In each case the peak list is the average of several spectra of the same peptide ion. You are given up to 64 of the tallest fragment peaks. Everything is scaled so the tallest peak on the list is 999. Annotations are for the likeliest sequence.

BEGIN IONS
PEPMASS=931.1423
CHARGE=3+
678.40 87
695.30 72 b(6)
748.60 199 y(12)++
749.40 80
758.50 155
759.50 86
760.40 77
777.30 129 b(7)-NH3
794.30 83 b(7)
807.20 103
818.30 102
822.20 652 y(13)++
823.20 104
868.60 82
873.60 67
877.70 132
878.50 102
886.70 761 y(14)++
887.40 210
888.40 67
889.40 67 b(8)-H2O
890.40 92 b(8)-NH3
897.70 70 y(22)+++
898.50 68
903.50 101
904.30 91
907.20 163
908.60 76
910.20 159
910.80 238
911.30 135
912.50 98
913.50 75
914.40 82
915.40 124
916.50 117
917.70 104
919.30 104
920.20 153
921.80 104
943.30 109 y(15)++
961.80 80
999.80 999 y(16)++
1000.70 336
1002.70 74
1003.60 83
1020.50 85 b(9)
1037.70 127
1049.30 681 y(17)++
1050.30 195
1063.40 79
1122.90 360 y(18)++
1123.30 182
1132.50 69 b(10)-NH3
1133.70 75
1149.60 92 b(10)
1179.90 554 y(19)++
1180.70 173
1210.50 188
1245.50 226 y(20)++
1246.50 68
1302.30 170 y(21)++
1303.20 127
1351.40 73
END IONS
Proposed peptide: TSNMNFVLIEFPIEEQDHLLVFR (90%)
Modifications: none; Elemental formula: C128H195N31O37S; Calculated mass: 2790.4051 Da; Backbone bonds with an ion: 11 of 22; From protein: Platelet endothelial cell adhesion molecule (Pecam1, Q3SWT0); Position in protein: 172-194; Residues whose order the peaks leave open: P12-R23

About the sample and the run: Sample origin: Rattus norvegicus. MS2 fragmentation method: CID. Low-resolution MS/MS; allow 0.5 m/z on fragment masses.